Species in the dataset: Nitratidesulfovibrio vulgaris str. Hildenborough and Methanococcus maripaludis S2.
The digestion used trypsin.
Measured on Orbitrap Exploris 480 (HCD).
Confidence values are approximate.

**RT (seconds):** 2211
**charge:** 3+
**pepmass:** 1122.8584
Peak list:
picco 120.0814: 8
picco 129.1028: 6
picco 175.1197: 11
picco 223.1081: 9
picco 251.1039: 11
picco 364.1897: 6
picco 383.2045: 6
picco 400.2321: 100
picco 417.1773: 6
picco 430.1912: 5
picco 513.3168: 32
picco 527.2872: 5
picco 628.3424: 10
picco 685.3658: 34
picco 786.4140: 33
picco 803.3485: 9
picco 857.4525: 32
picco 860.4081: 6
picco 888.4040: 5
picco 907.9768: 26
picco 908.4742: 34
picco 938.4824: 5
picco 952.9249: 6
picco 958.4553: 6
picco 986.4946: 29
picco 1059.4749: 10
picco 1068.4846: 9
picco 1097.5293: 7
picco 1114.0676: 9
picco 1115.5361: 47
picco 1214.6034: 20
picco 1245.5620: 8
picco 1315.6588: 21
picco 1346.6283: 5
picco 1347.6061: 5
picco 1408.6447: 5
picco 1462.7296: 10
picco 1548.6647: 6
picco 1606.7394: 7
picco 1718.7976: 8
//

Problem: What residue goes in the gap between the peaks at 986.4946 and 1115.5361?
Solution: The residue mass of glutamate (E) is 129.0426, which matches the gap of 129.0415.

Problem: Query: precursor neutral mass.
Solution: 3365.553 Da [(m/z − 1.00728) × 3].

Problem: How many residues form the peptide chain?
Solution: A total of 31 residues.

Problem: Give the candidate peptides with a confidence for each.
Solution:
1) SYIEGEAAHTWTSDGLGEFTVEEATGDIPQR [0.99]

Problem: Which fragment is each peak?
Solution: y3 at 400.2321; y10 at 1115.5361; y6 at 685.3658; y7 at 786.4140; y8 at 857.4525; y4 at 513.3168; y9 at 986.4946; y12 at 1315.6588; y11 at 1214.6034; b2 at 251.1039; y1 at 175.1197; y5 at 628.3424; b10 at 1059.4749; y13 at 1462.7296; b15++ at 803.3485; a2 at 223.1081; F immonium at 120.0814; b11 at 1245.5620; y10-H2O at 1097.5293; y18-H2O++ at 958.4553; b3 at 364.1897; b14 at 1548.6647; y3-NH3 at 383.2045; b18++ at 952.9249; b17++ at 888.4040

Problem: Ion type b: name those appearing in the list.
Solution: b2, b3, b10, b11, b14, b15, b17 and b18.

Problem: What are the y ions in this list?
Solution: y1, y3, y4, y5, y6, y7, y8, y9, y10, y11, y12 and y13.